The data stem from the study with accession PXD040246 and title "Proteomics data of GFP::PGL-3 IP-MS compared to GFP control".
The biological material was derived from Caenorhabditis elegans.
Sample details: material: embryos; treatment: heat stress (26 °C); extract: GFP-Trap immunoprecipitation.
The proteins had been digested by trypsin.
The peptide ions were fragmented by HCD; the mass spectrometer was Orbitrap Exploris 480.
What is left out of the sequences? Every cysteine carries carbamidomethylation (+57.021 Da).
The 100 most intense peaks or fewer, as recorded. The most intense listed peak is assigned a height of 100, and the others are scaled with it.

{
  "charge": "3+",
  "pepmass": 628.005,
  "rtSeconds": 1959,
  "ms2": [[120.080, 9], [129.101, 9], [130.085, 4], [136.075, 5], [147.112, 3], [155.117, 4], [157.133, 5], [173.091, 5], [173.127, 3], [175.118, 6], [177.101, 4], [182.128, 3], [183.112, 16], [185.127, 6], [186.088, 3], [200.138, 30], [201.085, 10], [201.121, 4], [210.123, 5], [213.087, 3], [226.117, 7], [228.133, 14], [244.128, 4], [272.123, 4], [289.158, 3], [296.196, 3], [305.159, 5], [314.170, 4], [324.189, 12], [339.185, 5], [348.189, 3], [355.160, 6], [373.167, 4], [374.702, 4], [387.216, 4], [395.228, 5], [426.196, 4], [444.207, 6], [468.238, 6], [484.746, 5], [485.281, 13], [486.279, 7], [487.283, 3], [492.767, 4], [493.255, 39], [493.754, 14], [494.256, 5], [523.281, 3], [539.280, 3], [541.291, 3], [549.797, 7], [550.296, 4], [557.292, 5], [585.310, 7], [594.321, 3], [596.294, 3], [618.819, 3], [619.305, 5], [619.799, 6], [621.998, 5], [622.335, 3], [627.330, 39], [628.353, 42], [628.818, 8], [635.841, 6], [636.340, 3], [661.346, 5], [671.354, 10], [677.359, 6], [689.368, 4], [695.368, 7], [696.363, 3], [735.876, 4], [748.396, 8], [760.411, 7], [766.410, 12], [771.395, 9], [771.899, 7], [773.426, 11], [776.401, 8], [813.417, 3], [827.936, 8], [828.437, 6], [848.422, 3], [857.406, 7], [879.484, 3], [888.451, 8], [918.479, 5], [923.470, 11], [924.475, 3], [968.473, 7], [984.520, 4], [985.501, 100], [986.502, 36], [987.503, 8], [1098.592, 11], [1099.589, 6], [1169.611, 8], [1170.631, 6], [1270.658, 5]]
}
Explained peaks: 129.101 (y1-H2O); 130.085 (y1-NH3); 147.112 (y1); 157.133 (internal IA-CO); 173.091 (internal AT); 185.127 (internal IA); 200.138 (a2); 201.085 (internal AE); 210.123 (b2-H2O); 213.087 (internal PD); 226.117 (internal ATA-H2O); 228.133 (b2); 244.128 (internal ATA); 272.123 (internal AEA); 314.170 (internal IAE); 324.189 (b3-NH3); 373.167 (internal AEAT); 387.216 (y6 2+); 395.228 (b4-NH3); 484.746 (y8-NH3 2+); 493.255 (y8 2+); 493.754 (y8 2+ isotope); 494.256 (y8 2+ 2nd isotope); 523.281 (b5-H2O); 541.291 (b5); 549.797 (y9 2+); 550.296 (y9 2+ isotope); 585.310 (y10 2+); 594.321 (b6-H2O); 621.998 (p-H2O 3+); 622.335 (p-H2O 3+ isotope); 635.841 (y11 2+); 636.340 (y11 2+ isotope); 671.354 (y12 2+); 695.368 (b7-H2O); 735.876 (y13 2+); 766.410 (b8-H2O); 771.395 (y14 2+); 771.899 (y14 2+ isotope); 773.426 (y6); 827.936 (y15 2+); 828.437 (y15 2+ isotope); 879.484 (b9-H2O); 888.451 (y7); 968.473 (y8-NH3); 985.501 (y8); 986.502 (y8 isotope); 987.503 (y8 2nd isotope); 1098.592 (y9); 1099.589 (y9 isotope); 1169.611 (y10); 1270.658 (y11)
Peptide candidates:
1) QVIAEATALPDNNELRK (0.99)
Cleavages seen: 11 of 16 | From protein: Branchpoint-bridging protein (sfa-1, G5EF97) | Protein positions: 390-406